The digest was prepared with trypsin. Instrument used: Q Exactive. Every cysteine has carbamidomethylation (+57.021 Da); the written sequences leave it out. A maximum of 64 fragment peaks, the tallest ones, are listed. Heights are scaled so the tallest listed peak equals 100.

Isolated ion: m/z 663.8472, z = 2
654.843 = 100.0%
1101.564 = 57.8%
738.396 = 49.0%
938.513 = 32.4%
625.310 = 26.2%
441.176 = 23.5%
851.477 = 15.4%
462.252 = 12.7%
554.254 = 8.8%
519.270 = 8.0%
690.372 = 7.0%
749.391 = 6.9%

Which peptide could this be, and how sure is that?
QPYSLLYWTR, 99%

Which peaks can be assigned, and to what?
* 462.25 = y3
* 625.31 = y4
* 738.40 = y5
* 851.48 = y6
* 938.51 = y7
* 1101.56 = y8
* 654.84 = parent-18^2

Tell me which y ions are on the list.
y3, y4, y5, y6, y7 and y8.

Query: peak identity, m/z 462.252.
The peak at m/z 462.252 is the ion y3, which here means the last 3 residues (WTR), charge 1+.

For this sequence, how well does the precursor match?
Referenced to the computed m/z of 663.8457, the error is +2.3 ppm.